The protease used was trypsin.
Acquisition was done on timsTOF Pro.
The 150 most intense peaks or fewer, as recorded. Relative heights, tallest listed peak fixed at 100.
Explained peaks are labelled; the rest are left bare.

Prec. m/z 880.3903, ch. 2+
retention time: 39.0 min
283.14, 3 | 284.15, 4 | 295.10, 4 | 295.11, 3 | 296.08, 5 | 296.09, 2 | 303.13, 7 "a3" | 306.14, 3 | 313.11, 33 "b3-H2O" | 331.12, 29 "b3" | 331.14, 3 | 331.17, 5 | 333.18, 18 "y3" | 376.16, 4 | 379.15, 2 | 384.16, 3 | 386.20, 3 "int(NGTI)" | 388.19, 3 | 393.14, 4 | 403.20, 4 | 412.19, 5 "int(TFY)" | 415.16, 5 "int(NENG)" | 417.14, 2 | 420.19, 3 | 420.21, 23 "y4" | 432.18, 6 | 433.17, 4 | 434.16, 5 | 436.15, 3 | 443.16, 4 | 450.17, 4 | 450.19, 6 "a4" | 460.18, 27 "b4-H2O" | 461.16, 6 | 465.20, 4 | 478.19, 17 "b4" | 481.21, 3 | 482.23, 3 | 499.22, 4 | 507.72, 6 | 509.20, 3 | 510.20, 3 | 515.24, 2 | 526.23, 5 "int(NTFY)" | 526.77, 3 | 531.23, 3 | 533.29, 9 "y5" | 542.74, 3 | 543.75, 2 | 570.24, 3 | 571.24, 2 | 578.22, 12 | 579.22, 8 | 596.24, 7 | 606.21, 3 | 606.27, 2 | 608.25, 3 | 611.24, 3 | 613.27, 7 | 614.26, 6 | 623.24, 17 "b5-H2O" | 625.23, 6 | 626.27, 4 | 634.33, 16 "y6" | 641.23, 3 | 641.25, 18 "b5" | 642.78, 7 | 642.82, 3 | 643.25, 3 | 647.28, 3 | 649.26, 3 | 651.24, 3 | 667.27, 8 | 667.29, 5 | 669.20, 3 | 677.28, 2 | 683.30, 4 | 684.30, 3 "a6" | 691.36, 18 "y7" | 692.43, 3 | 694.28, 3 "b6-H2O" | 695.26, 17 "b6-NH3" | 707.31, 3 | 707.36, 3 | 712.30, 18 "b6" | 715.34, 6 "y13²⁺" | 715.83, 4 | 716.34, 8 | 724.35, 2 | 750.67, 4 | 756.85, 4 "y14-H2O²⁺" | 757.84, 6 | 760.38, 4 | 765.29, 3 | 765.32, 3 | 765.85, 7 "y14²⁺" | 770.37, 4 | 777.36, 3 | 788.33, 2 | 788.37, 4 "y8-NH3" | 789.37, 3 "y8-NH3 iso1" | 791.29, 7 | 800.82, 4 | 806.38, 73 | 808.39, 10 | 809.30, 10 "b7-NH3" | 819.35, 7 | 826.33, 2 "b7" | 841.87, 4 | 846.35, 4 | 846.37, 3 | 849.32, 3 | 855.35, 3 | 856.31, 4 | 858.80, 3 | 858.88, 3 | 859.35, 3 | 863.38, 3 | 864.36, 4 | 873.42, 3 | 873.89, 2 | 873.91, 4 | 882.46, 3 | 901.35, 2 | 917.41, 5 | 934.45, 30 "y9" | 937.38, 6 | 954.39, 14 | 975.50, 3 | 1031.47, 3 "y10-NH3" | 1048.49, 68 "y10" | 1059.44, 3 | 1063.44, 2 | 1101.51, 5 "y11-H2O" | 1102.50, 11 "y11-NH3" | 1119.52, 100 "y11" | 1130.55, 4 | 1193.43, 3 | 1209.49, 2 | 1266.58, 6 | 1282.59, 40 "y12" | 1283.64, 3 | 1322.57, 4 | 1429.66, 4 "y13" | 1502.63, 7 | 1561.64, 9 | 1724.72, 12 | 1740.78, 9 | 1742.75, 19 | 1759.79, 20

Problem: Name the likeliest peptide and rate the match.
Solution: DNTFYANENGTISEGK
Probability: 99%

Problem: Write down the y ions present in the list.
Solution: y3, y4, y5, y6, y7, y9, y10, y11, y12, y13 and y14.